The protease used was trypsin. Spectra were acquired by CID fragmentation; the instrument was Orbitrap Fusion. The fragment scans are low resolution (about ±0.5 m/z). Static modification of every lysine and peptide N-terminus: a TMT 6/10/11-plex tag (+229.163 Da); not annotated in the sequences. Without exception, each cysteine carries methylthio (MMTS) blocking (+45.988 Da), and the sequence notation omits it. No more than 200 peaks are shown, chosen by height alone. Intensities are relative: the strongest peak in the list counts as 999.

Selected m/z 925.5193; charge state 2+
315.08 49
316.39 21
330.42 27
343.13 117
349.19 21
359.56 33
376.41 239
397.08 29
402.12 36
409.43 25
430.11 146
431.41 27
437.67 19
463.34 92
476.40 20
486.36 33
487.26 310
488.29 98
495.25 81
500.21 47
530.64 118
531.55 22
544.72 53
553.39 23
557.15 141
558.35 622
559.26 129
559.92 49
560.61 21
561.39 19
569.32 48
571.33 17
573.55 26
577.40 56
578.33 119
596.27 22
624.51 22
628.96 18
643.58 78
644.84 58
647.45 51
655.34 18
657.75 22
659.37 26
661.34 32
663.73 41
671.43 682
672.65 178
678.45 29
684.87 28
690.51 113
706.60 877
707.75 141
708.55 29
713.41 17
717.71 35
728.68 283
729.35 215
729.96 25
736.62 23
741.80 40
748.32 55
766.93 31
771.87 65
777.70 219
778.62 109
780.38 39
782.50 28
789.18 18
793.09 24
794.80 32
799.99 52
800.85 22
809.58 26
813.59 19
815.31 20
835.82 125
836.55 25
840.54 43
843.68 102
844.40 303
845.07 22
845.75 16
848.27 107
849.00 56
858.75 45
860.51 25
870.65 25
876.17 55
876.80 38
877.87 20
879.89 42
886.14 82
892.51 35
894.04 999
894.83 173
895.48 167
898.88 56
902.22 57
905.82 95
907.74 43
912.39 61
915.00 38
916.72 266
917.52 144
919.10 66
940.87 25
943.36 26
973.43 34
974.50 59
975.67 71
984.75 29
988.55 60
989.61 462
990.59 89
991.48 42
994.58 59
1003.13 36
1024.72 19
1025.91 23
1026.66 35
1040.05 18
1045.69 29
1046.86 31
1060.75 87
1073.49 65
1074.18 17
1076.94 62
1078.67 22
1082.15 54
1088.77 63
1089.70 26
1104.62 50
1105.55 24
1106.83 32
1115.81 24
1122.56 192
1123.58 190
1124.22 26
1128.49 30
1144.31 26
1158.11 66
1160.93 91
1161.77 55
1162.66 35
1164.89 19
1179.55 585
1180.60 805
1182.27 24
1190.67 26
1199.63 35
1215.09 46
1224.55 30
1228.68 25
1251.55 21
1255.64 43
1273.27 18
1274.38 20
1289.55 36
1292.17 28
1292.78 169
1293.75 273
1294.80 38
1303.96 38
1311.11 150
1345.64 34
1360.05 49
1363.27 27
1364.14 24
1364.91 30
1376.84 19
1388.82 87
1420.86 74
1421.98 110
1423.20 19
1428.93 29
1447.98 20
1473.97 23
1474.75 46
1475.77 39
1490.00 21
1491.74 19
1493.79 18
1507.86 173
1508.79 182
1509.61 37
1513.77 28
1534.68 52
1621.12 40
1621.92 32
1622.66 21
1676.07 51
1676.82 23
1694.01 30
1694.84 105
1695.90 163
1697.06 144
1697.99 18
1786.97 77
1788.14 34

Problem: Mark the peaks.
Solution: 376.41 [y1]; 463.34 [y2]; 577.40 [y3]; 690.51 [y4]; 777.70 [y5]; 1122.56 [y8]; 1179.55 [y9]; 1292.78 [y10]; 1420.86 [y12]; 1507.86 [y13]; 343.13 [b1]; 430.11 [b2]; 487.26 [b3]; 558.35 [b4]; 671.43 [b5]; 728.68 [b6]; 974.50 [b8]; 1073.49 [b9]; 1474.75 [b13]; 1104.62 [y8-H2O]; 1255.64 [b11-H2O]; 916.72 [precursor-H2O 2+]; 488.29 [b3 M+1]; 559.26 [b4 M+1]; 778.62 [y5 M+1]; 1475.77 [b13 M+1]; 1508.79 [y13 M+1]

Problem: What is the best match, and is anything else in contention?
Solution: ISGAIGPCVSLNSK
Confidence: 0.99
Other contenders: none found

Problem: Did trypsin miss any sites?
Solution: The peptide contains none.